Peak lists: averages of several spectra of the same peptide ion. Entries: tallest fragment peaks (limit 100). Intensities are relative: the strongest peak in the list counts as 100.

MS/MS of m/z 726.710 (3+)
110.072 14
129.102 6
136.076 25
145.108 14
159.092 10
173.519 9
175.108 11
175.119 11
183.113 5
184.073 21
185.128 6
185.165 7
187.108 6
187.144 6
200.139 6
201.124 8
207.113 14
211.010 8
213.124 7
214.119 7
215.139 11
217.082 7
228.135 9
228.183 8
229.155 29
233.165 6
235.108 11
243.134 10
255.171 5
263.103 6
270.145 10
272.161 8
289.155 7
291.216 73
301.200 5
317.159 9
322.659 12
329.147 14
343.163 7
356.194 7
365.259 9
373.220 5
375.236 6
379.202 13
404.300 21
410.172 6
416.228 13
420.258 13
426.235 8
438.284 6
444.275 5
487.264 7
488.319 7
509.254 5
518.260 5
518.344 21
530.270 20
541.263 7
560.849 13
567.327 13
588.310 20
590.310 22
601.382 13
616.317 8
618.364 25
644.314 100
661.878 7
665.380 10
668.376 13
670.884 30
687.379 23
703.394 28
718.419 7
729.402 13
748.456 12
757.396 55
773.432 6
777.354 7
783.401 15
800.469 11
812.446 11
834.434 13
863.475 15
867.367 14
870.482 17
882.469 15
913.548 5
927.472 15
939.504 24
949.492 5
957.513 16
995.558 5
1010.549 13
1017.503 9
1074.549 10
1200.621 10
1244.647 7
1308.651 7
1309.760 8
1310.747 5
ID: (+144.10)-GDVNNLLSFFDFM(+15.99)NIK(+144.10)
Estimated confidence: confident
Formula: C94[13C]6H152N22[15N]2O28S; Explained intensity: 43%; Cleavages seen: 14 of 15
Ions assigned:
cleaved tag: 145.108
y1: 291.216
b2: 317.159
internal DVN: 329.147
y2: 404.300
internal FFD: 410.172
b3: 416.228
y3: 518.344
b4: 530.270
y13³⁺: 588.310
y4-CH4SO: 601.382
a5: 616.317
b5: 644.314
y4: 665.380
a6: 729.402
y5-CH4SO: 748.456
b6: 757.396
y5: 812.446
y6-CH4SO: 863.475
b7: 870.482
y6: 927.472
b8-H2O: 939.504
b8: 957.513
y7-CH4SO: 1010.549
y7: 1074.549
y9-CH4SO: 1244.647
y9: 1308.651

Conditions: The sample was sourced from Plasmodium falciparum. Which fragmentation method? HCD.